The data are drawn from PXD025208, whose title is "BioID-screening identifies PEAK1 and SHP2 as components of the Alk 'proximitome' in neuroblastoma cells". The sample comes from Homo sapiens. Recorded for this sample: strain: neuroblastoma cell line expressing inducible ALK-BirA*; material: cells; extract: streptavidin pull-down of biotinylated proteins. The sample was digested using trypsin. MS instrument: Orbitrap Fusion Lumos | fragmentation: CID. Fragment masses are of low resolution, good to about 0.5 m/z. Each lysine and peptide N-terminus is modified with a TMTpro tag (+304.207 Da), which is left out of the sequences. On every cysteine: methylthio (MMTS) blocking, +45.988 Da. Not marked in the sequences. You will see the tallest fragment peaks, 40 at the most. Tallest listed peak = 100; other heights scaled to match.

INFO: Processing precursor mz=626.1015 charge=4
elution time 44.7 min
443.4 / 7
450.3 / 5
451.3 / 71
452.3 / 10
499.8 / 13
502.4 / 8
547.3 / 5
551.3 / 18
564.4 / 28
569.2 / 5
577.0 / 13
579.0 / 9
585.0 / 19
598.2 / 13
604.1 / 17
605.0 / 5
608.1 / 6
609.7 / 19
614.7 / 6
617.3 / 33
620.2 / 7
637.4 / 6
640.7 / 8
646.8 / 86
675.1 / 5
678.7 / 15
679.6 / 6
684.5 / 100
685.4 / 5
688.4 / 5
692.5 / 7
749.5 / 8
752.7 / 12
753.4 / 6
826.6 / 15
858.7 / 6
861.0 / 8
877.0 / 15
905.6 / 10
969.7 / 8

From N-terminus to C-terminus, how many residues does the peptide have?
It contains 13 residues.

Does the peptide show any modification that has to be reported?
No modification to report.

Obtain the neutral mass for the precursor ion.
The m/z less the proton mass (1.00728), all multiplied by 4, is 2500.377 Da.

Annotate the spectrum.
451.3 is y1; 452.3 is y1 isotope; 499.8 is y6^2; 547.3 is y2-NH3; 551.3 is b8^3; 564.4 is y2; 585.0 is b9^3; 604.1 is b10^3; 646.8 is b11^3; 684.5 is b12^3; 688.4 is b6^2; 692.5 is y3; 749.5 is y4; 826.6 is b8^2; 877.0 is b9^2; 905.6 is b10^2; 969.7 is b11^2

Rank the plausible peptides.
HEKENEEFTGQLK, probability 99%

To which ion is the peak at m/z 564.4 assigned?
Ion: y2. m/z: 564.4. Corresponds to the last 2 residues (LK), charge 1+.

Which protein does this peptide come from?
Nesprin-2 (SYNE2, Q8WXH0), residues 722 to 734.